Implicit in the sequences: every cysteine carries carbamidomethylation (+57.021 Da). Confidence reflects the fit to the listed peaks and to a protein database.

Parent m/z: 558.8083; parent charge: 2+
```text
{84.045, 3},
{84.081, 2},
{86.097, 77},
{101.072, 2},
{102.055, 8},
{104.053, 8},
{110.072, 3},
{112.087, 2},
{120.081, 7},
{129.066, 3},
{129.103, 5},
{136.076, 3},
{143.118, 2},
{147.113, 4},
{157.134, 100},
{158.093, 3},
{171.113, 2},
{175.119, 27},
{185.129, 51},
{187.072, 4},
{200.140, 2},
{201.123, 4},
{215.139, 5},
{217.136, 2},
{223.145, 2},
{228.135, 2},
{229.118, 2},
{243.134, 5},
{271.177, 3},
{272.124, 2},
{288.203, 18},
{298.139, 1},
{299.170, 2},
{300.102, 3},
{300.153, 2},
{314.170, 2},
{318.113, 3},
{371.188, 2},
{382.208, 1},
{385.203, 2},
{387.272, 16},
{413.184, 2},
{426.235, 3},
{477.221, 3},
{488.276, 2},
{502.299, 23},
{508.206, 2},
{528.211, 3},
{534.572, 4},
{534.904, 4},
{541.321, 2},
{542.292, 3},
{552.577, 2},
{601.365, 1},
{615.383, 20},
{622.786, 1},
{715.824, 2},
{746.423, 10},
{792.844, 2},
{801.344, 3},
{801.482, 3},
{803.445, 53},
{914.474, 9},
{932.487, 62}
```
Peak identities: 157.134 a2, 86.097 imm(L/I), 932.487 y8, 803.445 y7, 185.129 b2, 175.119 y1, 502.299 y4, 615.383 y5, 288.203 y2, 387.272 y3, 746.423 y6, 914.474 y8-H2O, 104.053 imm(M), 102.055 imm(E), 243.134 int. LE, 215.139 int. LE-CO, 201.123 int. LD-CO, 187.072 int. EG, 271.177 y2-NH3, 300.102 int. EGM-H2O, 84.045 imm(E-H2O), 318.113 int. EGM, 158.093 y1-NH3, 300.153 int. LEG, 371.188 b4, 314.170 b3, 112.087 imm(R-NH3), 229.118 int. LD
Candidate sequences:
- ALEGMLDVLR (99%)
Modifications: none | Error: +1.0 ppm | Share of listed intensity explained: 86% | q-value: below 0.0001 | Species: Photorhabdus laumondii | Stretches of unproven order: A1-L2

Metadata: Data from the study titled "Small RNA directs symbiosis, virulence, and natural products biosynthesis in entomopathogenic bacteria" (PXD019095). The sample is from Photorhabdus laumondii. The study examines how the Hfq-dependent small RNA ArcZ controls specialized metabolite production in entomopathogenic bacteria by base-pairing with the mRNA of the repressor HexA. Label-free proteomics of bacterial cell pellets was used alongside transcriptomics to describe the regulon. Proteolysis: trypsin. Instrument = Q Exactive.